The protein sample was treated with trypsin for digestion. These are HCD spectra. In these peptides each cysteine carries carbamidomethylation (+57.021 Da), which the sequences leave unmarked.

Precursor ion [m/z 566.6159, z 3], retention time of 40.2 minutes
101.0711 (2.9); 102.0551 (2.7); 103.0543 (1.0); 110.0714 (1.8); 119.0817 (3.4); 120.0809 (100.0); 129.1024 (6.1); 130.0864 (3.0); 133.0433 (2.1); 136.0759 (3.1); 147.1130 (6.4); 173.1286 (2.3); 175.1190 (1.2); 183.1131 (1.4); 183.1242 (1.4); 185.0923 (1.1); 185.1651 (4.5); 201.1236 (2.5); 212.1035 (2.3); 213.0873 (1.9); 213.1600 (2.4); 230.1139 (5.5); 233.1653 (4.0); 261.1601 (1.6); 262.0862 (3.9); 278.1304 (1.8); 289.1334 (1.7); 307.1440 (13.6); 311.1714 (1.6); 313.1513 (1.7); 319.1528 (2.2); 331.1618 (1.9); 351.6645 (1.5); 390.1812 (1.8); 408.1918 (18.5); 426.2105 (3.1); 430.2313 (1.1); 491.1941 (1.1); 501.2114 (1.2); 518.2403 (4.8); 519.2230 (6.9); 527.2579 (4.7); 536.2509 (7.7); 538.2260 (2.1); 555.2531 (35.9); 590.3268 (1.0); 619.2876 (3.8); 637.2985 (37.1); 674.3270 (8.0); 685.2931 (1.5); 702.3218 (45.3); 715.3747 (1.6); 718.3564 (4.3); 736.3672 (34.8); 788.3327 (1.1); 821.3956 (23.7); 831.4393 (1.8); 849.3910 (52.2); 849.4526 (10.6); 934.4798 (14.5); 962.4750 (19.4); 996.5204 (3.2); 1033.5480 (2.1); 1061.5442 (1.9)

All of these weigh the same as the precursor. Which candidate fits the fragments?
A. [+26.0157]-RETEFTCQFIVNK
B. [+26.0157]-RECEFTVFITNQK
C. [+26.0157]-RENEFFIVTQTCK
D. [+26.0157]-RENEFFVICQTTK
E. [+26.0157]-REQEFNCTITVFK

[+26.0157]-RENEFFIVTQTCK, listed as C.

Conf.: probable
What each peak is: 120.0809 (immonium F) | 849.3910 (b6) | 702.3218 (b5) | 637.2985 (y5) | 555.2531 (b4) | 736.3672 (y6) | 821.3956 (a6) | 962.4750 (b7) | 408.1918 (y3) | 934.4798 (a7) | 307.1440 (y2) | 849.4526 (y7) | 674.3270 (a5) | 536.2509 (y4) | 519.2230 (y4-NH3) | 147.1130 (y1) | 129.1024 (y1-H2O) | 230.1139 (int(TQ)) | 518.2403 (y4-H2O) | 527.2579 (a4) | 185.1651 (int(IV-CO)) | 718.3564 (y6-H2O) | 233.1653 (int(FI-CO)) | 262.0862 (int(TC)) | 619.2876 (y5-H2O) | 996.5204 (y8) | 426.2105 (b3) | 130.0864 (y1-NH3) | 101.0711 (immonium Q) | 102.0551 (immonium E) | 201.1236 (int(VT)) | 213.1600 (int(IV)) | 173.1286 (int(VT-CO)) | 212.1035 (int(TQ-H2O)) | 319.1528 (y5++) | 133.0433 (immonium C(cam)) | 1033.5480 (a8) | 538.2260 (b4-NH3) | 331.1618 (int(TQT)) | 1061.5442 (b8) | 831.4393 (y7-H2O) | 278.1304 (b4++) | 390.1812 (y3-H2O) | 313.1513 (int(TQT-H2O)) | 289.1334 (y2-H2O) | 261.1601 (int(FI)) | 351.6645 (b5++) | 685.2931 (b5-NH3) | 183.1131 (int(VT-H2O)) | 183.1242 (b1) | 430.2313 (int(VTQT)) | 491.1941 (int(TQTC))